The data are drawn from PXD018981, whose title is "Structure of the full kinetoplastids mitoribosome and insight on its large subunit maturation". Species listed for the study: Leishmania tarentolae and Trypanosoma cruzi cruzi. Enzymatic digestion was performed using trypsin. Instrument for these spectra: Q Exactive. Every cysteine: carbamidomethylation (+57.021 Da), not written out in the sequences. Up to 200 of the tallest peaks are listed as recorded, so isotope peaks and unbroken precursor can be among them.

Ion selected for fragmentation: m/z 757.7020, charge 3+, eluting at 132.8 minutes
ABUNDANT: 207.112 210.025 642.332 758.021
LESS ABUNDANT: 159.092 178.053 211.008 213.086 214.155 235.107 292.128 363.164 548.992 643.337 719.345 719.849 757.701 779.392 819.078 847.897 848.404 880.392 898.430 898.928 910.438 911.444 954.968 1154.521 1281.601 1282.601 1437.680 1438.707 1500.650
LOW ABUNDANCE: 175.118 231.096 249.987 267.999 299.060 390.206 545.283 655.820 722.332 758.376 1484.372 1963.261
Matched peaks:
175.118,y1
545.283,y4
642.332,y5
779.392,y6
390.206,y6 2+
910.438,y7
1281.601,y10
1437.680,y12
719.345,y12 2+
847.897,y14 2+
898.430,y15 2+
954.968,y16 2+
235.107,b2
363.164,b3
207.112,a2
757.701,parent 3+
213.086,internal TE-H2O
231.096,internal TE
292.128,internal YQ
159.092,W immonium
643.337,y5 13C
719.849,y12 2+ 13C
848.404,y14 2+ 13C
898.928,y15 2+ 13C
911.444,y7 13C
1282.601,y10 13C
Likeliest peptide: AYQITEQGVEELMHPPSWR
Match confidence: very high, 99%
Mods: none
Calculated mass: 2270.0790 Da
Intensity explained: 57%
Cleavages seen: 11 of 18
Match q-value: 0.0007
Neutral mass: 2270.084 Da
Peptide ends: one end was not made by the enzyme